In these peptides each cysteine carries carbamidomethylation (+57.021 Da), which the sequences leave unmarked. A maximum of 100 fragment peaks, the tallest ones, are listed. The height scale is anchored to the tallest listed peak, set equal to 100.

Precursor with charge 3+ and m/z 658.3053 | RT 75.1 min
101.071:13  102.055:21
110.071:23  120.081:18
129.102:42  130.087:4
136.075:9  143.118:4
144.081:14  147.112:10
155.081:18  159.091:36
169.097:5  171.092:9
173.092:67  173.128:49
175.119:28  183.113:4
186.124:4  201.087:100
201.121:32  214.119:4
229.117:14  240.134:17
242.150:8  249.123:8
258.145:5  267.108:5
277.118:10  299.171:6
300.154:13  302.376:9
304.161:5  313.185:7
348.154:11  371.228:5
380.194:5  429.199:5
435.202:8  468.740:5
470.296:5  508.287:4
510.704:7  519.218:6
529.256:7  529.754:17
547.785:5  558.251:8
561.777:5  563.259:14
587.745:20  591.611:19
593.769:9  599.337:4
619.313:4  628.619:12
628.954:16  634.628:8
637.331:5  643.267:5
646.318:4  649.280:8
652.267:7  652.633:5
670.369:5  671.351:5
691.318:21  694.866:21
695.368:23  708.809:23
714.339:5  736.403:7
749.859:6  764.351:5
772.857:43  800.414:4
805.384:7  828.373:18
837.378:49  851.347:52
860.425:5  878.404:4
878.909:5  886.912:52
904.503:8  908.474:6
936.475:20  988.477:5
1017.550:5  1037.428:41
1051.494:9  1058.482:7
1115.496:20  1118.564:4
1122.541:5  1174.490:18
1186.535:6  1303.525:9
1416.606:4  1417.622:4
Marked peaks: 175.119 = y1 +R | 304.161 = y2 +E | 435.202 = y3 +M | 563.259 = y4 +Q | 691.318 = y5 +Q | 851.347 = y6 +C | 1037.428 = y7 +W | 519.218 = y7++ | 1174.490 = y8 +H | 587.745 = y8++ | 1303.525 = y9 +E | 652.267 = y9++ | 1416.606 = y10 +L | 708.809 = y10++ | 772.857 = y11++ +K | 837.378 = y12++ +E | 886.912 = y13++ +V | 591.611 = y13+++ | 634.628 = y14+++ +E | 201.087 = b2 +AE | 300.154 = b3 +V | 429.199 = b4 +E | 670.369 = b6 +KL | 936.475 = b8 +EH | 468.740 = b8++ | 561.777 = b9++ +W | 510.704 = y7-NH3++ | 643.267 = y9-H2O++ | 828.373 = y12-H2O++ | 878.404 = y13-NH3++ | 173.092 = a2 | 908.474 = a8 | 652.633 = prec-NH3+++ | 201.121 = EV-CO internal | 229.117 = EV internal | 240.134 = EK-H2O internal | 258.145 = EK internal | 267.108 = EH internal | 371.228 = EKL internal | 380.194 = LEH internal | 470.296 = VEKL internal | 508.287 = KLEH internal | 101.071 = Q immonium | 102.055 = E immonium | 110.071 = H immonium | 159.091 = W immonium | 878.909 = y13-NH3++ isotope | 1417.622 = y10 isotope
Match: AEVEKLEHWCQQMER
Confidence: confident, 99%
Close rivals: none found
Modified residues: only the fixed ones; Cleavages seen: 14 of 14; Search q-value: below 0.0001; Residues the ladder does not order: none

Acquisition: Species listed for the study: Mus musculus and Rattus norvegicus. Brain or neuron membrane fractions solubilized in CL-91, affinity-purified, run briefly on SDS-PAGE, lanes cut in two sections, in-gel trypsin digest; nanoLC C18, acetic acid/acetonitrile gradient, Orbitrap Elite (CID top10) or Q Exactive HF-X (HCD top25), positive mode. The digest was prepared with trypsin. Spectra were acquired by HCD fragmentation.